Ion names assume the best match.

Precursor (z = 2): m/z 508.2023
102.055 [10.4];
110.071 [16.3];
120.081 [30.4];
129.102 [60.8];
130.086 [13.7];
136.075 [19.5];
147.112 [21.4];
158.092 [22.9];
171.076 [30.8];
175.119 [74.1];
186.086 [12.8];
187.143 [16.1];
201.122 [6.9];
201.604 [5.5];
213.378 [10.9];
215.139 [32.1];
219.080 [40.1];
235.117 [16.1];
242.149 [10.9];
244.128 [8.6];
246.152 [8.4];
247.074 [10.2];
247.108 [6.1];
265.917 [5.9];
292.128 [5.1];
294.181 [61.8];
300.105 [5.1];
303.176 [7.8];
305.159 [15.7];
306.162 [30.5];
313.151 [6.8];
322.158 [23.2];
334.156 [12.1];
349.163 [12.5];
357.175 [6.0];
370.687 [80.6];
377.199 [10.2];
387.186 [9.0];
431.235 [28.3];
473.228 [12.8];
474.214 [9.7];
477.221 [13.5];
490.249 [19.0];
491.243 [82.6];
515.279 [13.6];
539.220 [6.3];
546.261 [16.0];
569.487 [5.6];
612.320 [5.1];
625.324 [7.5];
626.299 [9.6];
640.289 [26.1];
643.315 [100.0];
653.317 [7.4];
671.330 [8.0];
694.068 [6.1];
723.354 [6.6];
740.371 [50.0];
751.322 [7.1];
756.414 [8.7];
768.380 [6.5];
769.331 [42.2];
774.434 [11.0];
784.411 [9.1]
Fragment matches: 102.055 [imm E], 136.075 [imm Y], 158.092 [y_1-NH3+], 175.119 [y_1+], 219.080 [a_2+], 247.074 [b_2+], 349.163 [y_2+], 477.221 [y_3+], 640.289 [y_4+], 751.322 [y_5-H2O+], 769.331 [y_5+]
Top hit: DMEYQC(+71.04)R
Estimated probability: 0.75
Measured neutral mass: 1014.390 Da

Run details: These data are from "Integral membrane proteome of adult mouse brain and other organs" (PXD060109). The sample derives from Mus musculus. The proteins had been digested by trypsin.